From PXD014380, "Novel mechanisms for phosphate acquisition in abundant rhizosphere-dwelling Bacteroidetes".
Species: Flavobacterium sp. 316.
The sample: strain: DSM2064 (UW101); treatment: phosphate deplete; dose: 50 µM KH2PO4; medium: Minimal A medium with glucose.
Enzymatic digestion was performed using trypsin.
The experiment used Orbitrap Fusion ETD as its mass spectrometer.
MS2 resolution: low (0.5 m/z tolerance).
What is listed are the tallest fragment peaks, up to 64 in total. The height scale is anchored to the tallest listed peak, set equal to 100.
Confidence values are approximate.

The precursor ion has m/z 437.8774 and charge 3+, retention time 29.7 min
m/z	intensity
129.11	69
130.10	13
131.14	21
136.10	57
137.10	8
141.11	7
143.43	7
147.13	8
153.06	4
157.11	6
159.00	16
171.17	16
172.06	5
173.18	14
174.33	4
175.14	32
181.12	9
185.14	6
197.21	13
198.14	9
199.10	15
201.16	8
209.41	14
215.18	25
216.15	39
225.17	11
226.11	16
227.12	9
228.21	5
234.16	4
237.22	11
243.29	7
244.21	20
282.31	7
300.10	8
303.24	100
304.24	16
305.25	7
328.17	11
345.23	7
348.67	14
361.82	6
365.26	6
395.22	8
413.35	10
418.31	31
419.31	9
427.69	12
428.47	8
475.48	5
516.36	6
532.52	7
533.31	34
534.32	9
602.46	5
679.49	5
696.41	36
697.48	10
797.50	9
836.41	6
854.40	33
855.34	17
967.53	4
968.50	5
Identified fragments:
imm. Y 136.10
y_1-H2O 157.11
y_1 175.14
b_2-NH3 199.10
b_2 216.15
y_2 303.24
b_3-NH3 328.17
b_3 345.23
y_5^2 348.67
y_3 418.31
y_3 iso1 419.31
y_7^2 427.69
y_4-NH3 516.36
y_4 533.31
y_4 iso1 534.32
y_5 696.41
y_5 iso1 697.48
y_6 797.50
y_7-H2O 836.41
y_7 854.40
y_7 iso1 855.34
y_8 967.53
Candidate: TNEIGTYDDKR
Reliability: 0.99
Modified residues: none; Precursor error: +0.1 ppm; Intensity explained: 52%